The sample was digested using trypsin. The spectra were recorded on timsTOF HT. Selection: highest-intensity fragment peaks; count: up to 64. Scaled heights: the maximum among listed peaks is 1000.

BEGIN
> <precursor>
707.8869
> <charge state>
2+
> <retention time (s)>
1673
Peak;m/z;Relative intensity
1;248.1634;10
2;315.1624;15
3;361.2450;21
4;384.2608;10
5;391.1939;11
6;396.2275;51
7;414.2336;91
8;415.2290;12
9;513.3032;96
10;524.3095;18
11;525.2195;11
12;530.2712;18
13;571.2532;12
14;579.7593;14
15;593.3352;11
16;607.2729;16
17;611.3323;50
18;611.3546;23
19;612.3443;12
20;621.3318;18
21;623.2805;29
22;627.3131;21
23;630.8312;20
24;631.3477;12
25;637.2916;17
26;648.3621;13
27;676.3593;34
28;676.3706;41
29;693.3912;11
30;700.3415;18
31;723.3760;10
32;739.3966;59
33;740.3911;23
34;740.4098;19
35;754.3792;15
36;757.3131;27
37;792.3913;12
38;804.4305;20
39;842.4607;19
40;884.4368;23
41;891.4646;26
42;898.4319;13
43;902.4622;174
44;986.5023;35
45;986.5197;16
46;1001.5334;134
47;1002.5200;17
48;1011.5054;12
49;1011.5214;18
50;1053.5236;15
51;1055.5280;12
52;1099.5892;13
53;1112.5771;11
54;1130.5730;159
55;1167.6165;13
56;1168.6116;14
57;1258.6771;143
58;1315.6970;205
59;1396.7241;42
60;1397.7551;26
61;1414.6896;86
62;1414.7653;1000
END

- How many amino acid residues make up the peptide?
  Number of residues: 12.

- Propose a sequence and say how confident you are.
  VGKEVYQSYLTK
Confidence in the match: 99%

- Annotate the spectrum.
  248.1634: y2 +TK | 361.2450: y3 +L | 524.3095: y4 +Y | 611.3323: y5 +S | 739.3966: y6 +Q | 902.4622: y7 +Y | 1001.5334: y8 +V | 1130.5730: y9 +E | 1258.6771: y10 +K | 1315.6970: y11 +G | 414.2336: b4 | 513.3032: b5 +V | 676.3706: b6 +Y | 804.4305: b7 +Q | 891.4646: b8 +S | 1167.6165: b10 +YL | 593.3352: y5-18 | 884.4368: y7-18 | 1112.5771: y9-18 | 621.3318: y10-17(2+) | 396.2275: b4-18 | 1414.7653: precursor | 1168.6116: b10 isotope

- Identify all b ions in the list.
  b4, b5, b6, b7, b8 and b10.